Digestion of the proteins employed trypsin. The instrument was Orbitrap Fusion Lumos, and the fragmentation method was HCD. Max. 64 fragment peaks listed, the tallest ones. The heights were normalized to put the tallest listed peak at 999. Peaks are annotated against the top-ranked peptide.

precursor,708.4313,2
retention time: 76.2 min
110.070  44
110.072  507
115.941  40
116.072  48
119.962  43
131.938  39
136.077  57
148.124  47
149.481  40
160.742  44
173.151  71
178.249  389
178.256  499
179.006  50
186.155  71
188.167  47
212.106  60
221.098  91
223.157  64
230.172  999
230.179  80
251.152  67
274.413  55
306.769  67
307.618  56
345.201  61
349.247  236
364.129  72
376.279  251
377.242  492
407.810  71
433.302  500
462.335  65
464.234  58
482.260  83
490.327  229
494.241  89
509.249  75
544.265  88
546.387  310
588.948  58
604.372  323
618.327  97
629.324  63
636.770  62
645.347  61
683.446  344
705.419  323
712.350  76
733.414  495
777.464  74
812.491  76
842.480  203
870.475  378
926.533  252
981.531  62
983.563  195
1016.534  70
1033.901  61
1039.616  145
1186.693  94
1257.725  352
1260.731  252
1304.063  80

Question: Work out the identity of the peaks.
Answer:
ion	m/z
y1 +K(tmt)	376.279
y2 +G	433.302
y3 +L	546.387
y4 +H	683.446
y5 +E	812.491
y6 +N	926.533
y7 +I	1039.616
b1 +(tmt)-F	377.242
b2 +I	490.327
b3 +N	604.372
b4 +E	733.414
b5 +H	870.475
b6 +L	983.563
a1	349.247
a2	462.335
a4	705.419
a5	842.480
int. HL-CO	223.157
int. HL	251.152
int. INEH	494.241
imm H	110.072
intact tag	230.172

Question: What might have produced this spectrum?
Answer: {"(tmt)-FINEHLGK(tmt)": "99%"}

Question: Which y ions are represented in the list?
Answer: y1, y2, y3, y4, y5, y6 and y7.